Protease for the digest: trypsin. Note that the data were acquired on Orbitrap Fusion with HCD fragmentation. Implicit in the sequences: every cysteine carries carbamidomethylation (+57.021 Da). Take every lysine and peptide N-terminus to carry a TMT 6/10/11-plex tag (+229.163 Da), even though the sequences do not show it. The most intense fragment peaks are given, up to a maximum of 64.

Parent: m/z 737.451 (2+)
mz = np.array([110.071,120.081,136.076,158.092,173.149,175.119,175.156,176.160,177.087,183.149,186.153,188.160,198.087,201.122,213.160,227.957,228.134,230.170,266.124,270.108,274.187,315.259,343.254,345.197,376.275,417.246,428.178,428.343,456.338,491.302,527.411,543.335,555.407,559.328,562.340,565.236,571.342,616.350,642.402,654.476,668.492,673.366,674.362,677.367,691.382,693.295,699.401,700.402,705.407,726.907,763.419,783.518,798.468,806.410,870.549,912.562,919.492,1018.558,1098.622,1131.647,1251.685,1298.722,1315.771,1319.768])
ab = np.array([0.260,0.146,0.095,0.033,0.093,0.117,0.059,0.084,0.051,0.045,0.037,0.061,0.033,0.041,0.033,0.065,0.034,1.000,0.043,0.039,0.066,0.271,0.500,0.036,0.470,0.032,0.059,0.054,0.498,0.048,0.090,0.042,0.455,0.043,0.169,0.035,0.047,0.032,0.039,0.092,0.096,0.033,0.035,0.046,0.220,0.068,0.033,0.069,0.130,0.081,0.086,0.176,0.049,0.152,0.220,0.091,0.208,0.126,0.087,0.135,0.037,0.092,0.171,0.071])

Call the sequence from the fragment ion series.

With a charge of 2+, the precursor at m/z 737.451 amounts to 1472.887 Da as a neutral molecule.

y series read C-terminus first; origin at water plus a proton (19.018):
y1 376.275: +357.257 = K(+229.16)
y2 491.302: +115.027 = D
y3 562.340: +71.038 = A
y4 691.382: +129.042 = E
y5 806.410: +115.028 = D
y6 919.492: +113.082 = L/I
y7 1018.558: +99.066 = V
y8 1131.647: +113.089 = L/I
From the last y ion up to MH+: 342.25 = L/I with the terminal +229.16

Here is the b series, read from the N-terminus and starting from a proton (1.007):
b1 343.254: +342.247 = L/I with the terminal +229.16
b2 456.338: +113.084 = L/I
b3 555.407: +99.069 = V
b4 668.492: +113.085 = L/I
b5 783.518: +115.026 = D
b6 912.562: +129.044 = E
b? 1098.622: +186.060 = tentatively W, or A + D, or E + G, order unknown
(MH+ - H2O) less the final b ion: 357.26 = K(+229.16)

The matched sequence, ILVLDEADK, has a theoretical mass of 1472.886 Da. The steps do not tell L from I, so the letters chosen there are not shown by the ladders.

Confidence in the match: confident
Assignments: y1 at 376.275 | y2 at 491.302 | y3 at 562.340 | y4 at 691.382 | y5 at 806.410 | y6 at 919.492 | y7 at 1018.558 | y8 at 1131.647 | b1 at 343.254 | b2 at 456.338 | b3 at 555.407 | b4 at 668.492 | b5 at 783.518 | b6 at 912.562 | b8 at 1098.622 | y4-H2O at 673.366 | y4-NH3 at 674.362 | a1 at 315.259 | a2 at 428.343 | a3 at 527.411 | int LV at 213.160 | whole tag at 230.170